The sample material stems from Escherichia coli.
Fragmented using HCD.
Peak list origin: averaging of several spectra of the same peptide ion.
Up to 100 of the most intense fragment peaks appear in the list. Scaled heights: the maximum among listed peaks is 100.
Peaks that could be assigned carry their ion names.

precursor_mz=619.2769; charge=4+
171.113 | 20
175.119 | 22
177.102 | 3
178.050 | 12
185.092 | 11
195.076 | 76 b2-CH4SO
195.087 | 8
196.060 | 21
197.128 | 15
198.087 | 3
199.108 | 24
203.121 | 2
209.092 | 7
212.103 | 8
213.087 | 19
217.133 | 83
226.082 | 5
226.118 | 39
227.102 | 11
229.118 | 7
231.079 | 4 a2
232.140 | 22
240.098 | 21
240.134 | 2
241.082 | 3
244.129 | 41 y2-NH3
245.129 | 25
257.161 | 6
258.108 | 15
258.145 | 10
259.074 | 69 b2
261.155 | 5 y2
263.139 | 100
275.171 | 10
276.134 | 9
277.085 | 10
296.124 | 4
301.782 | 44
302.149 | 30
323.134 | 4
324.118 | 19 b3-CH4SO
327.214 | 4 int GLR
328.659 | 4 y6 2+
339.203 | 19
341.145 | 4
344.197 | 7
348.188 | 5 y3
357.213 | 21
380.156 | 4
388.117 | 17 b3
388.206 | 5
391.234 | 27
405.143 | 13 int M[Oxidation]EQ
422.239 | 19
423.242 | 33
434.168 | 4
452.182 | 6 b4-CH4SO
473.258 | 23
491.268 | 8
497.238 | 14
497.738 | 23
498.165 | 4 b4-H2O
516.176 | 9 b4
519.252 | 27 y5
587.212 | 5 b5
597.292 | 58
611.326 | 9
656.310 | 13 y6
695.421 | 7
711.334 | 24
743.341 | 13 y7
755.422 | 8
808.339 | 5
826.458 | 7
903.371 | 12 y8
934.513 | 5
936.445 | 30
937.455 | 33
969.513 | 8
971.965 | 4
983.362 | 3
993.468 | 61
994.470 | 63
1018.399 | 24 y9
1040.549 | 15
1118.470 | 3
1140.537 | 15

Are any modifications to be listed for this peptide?
Affirmative: cyclisation to pyroglutamate on E1, oxidation on M2, oxidation on M12 and carbamidomethylation on C15.

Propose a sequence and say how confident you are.
* E[Glu->pyro-Glu]M[Oxidation]EQAGLRPSLM[Oxidation]VDC[Carbamidomethyl]SHGNSNK - 0.99

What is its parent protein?
Phospho-2-dehydro-3-deoxyheptonate aldolase, Tyr-sensitive (aroF, P00888), residues 253 to 274.

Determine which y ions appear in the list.
y2, y3, y5, y6, y7, y8 and y9.

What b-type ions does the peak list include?
b2, b3, b4 and b5.

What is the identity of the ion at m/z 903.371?
The signal at m/z 903.371 corresponds to y8, namely the last 8 residues (CSHGNSNK), charge 1+.